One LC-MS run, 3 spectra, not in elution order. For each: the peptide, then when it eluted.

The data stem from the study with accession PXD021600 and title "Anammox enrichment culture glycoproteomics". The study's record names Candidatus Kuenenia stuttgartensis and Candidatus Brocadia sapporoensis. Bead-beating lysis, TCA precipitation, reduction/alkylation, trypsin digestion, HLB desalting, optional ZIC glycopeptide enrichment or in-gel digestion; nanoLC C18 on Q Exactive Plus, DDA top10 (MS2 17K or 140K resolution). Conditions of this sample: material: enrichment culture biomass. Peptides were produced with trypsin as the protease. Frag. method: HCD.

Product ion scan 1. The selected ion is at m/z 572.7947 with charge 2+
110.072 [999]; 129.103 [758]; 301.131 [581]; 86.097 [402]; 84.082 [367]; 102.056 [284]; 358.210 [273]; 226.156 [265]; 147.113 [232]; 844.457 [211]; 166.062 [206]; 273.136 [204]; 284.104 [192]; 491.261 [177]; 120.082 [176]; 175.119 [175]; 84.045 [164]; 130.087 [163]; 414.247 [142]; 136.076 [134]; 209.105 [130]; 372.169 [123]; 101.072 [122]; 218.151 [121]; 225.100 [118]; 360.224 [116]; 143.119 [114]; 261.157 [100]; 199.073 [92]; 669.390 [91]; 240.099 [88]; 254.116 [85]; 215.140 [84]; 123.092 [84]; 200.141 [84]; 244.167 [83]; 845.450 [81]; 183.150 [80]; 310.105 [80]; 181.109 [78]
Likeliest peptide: YHAANIDAAAK
Match confidence: 99%
Other possibilities: none
Peak identities: 84.082 immonium K-NH3; 86.097 immonium L/I; 110.072 immonium H; 129.103 y1-H2O+; 130.087 y1-NH3+; 136.076 immonium Y; 147.113 y1+; 181.109 internal HA-CO; 200.141 y2-H2O+; 209.105 internal HA; 218.151 y2+; 273.136 a2+; 301.131 b2+; 360.224 y4+; 372.169 b3+; 491.261 y10++; 844.457 y9+
tR = 16.4 min

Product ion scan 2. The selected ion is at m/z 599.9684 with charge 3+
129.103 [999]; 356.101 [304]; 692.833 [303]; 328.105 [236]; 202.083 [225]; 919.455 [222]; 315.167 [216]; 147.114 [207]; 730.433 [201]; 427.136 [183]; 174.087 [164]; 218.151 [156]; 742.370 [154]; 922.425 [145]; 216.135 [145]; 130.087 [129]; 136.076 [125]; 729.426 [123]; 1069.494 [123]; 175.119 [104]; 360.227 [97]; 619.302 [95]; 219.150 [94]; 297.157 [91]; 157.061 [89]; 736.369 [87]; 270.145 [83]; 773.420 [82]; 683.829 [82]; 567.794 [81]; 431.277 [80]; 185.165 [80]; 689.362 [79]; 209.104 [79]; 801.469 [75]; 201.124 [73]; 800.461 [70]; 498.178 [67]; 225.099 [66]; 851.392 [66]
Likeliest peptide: NSLVFCSKTEEEQRK
Match confidence: 99%
Other possibilities: none
Peak identities: 129.103 y1-H2O+; 130.087 y1-NH3+; 147.114 y1+; 174.087 a2+; 202.083 b2+; 297.157 b3-H2O+; 315.167 b3+; 360.227 internal LVF; 431.277 y3+; 567.794 y9++; 619.302 y10++; 683.829 y11-H2O++; 689.362 y5+; 692.833 y11++; 742.370 y12++; 919.455 y7+
tR = 27.8 min

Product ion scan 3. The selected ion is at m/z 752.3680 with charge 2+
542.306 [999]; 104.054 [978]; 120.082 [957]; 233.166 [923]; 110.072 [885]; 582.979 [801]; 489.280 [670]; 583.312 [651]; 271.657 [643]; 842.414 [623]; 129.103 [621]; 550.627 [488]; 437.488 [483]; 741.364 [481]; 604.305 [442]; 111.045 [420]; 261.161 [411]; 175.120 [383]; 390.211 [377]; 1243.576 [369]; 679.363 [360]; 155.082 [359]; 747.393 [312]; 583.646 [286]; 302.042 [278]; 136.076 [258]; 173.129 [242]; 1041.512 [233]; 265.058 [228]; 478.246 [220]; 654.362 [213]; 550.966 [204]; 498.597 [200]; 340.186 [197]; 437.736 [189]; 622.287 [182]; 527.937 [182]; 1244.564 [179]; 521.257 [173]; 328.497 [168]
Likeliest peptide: LFSDAQTHDVGTGR
Match confidence: 99%
Other possibilities: none
Peak identities: 110.072 immonium H; 120.082 immonium F; 175.120 y1+; 233.166 a2+; 261.161 b2+; 390.211 y4+; 489.280 y5+; 521.257 y10++; 604.305 y6+; 622.287 y12++; 741.364 y7+; 842.414 y8+; 1041.512 y10+; 1243.576 y12+
tR = 33.3 min